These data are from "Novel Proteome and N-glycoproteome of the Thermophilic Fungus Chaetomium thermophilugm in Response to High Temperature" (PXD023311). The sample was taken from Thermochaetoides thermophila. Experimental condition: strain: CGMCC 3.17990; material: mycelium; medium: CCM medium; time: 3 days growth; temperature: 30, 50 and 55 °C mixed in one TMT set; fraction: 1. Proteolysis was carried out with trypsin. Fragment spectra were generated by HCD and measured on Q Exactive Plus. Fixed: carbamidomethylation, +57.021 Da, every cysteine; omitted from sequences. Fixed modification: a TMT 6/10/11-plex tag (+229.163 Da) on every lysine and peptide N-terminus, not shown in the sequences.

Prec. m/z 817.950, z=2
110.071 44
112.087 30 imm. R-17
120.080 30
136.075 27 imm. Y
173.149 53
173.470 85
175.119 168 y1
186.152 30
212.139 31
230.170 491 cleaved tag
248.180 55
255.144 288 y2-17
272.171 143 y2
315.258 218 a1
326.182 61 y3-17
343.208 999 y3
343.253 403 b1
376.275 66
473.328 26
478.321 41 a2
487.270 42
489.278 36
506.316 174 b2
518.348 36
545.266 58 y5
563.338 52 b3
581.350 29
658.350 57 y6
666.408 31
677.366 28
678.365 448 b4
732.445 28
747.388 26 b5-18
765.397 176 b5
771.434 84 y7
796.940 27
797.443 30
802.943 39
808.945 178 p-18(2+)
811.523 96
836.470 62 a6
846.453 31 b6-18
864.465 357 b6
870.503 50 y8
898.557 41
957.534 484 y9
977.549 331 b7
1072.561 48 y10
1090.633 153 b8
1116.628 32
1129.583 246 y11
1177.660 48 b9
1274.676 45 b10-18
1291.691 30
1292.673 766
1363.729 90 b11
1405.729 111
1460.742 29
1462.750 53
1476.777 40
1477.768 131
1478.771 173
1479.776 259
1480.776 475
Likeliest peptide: LYGDSVLISDAPR
Confidence: 99%
Could also be: none in contention
PTMs: only the fixed ones; Theoretical neutral mass: 1633.8878 Da; Bonds covered: 12 of 12; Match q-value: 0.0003; Measured neutral mass: 1633.885 Da